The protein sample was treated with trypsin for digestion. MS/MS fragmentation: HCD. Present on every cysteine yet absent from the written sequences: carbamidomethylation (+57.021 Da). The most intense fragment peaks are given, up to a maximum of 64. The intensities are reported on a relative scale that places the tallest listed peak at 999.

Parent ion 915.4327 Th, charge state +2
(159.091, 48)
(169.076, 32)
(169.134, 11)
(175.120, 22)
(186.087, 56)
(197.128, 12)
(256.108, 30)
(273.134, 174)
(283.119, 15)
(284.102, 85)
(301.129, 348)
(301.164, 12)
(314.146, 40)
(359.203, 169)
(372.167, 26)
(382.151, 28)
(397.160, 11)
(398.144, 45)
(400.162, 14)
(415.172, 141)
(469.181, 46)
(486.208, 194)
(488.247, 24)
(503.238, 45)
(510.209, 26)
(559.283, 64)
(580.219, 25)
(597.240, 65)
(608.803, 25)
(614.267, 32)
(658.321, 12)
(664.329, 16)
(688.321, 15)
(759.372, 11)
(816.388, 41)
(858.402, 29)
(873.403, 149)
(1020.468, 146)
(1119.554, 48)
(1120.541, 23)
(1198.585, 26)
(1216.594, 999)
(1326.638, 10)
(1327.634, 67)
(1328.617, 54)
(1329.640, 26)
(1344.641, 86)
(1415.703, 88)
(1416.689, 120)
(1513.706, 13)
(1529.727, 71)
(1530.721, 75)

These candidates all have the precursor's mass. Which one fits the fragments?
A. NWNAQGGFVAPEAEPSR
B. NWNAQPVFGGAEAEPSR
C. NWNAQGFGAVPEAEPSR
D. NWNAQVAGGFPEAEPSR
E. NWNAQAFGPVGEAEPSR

B fits best.

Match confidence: confident
Ions assigned:
175.120 y1+
359.203 y3+
488.247 y4+
559.283 y5+
688.321 y6+
759.372 y7+
816.388 y8+
873.403 y9+
1020.468 y10+
1119.554 y11+
1216.594 y12+
608.803 y12++
1344.641 y13+
1415.703 y14+
1529.727 y15+
858.402 y16++
301.129 b2+
415.172 b3+
486.208 b4+
614.267 b5+
1198.585 y12-H2O+
1326.638 y13-H2O+
1327.634 y13-NH3+
664.329 y13-NH3++
283.119 b2-H2O+
284.102 b2-NH3+
397.160 b3-H2O+
398.144 b3-NH3+
469.181 b4-NH3+
597.240 b5-NH3+
273.134 a2+
169.134 PV-CO internal
186.087 NA internal
197.128 PV internal
314.146 NAQ internal
372.167 WNA internal
159.091 Imm-W
1530.721 y15+ M+1